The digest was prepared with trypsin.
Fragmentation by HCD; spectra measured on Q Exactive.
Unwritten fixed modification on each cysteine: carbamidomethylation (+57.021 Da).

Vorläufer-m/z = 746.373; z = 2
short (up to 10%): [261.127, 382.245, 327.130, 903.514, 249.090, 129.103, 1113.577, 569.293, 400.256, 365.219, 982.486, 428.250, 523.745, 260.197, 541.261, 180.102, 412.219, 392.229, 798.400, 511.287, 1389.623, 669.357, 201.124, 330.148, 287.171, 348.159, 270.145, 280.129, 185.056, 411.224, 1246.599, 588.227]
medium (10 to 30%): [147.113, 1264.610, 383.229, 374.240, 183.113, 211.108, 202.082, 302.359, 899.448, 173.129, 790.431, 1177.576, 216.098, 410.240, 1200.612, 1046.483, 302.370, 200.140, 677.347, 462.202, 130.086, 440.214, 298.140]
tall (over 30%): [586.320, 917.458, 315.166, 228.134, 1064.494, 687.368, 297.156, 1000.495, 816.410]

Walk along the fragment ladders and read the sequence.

For precursor m/z 746.373 and charge 2+: neutral mass 1490.731 Da.

y series, C-terminal residue first, counted from water plus a proton (19.018):
y1 147.113: +128.095 = K
y2 260.197: +113.084 = L/I
y3 374.240: +114.043 = N
y5 586.320: +212.080 = perhaps D + P (order unknown)
y6 687.368: +101.048 = T
y7 816.410: +129.042 = E
y8 917.458: +101.048 = T
y9 1064.494: +147.036 = M(+15.99)
y10 1177.576: +113.082 = L/I
y11 1264.610: +87.034 = S
Between the last y ion and the whole peptide (MH+): 227.13 = perhaps A + R, or L/I + N, or Q + V (order unknown)

Reading from the N-terminal end, the b series starts at a proton (1.007):
b2 228.134: +227.127 = perhaps A + R, or L/I + N, or Q + V (order unknown)
b3 315.166: +87.032 = S
b4 428.250: +113.084 = L/I

These singly charged ions give only part of the sequence: (227.127 Da)SLM[Oxidation]TET(212.080 Da)NLK. L is written for L/I.

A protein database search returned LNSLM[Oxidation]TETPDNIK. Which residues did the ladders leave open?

LN accounts for the 227.127 gap (calc. 227.127).
PD accounts for the 212.080 gap (calc. 212.080).
The peptide's calculated mass is 1490.729 Da.

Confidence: confident
Peaks accounted for: y1-H2O 129.10, y1-NH3 130.09, y1 147.11, internal SL-CO 173.13, internal SL-H2O 183.11, a2 200.14, internal SL 201.12, internal NS 202.08, b2-NH3 211.11, b2 228.13, internal M[Oxidation]T 249.09, y2 260.20, internal LM[Oxidation] 261.13, a3 287.17, b3-H2O 297.16, b3-NH3 298.14, b3 315.17, internal PDN 327.13, internal SLM[Oxidation]-H2O 330.15, internal SLM[Oxidation] 348.16, y3 374.24, a4 400.26, b4-H2O 410.24, b4-NH3 411.22, b4 428.25, internal PDNI 440.21, internal NSLM[Oxidation] 462.20, b5-CH4SO 511.29, y9-H2O++ 523.75, y5-NH3 569.29, y5 586.32, y6-H2O 669.36, y6 687.37, y7-H2O 798.40, y7 816.41, y8-H2O 899.45, y8 917.46, y9-CH4SO 1000.50, y9-H2O 1046.48, y9 1064.49, y10-CH4SO 1113.58, y10 1177.58, y11-CH4SO 1200.61, y11-H2O 1246.60, y11 1264.61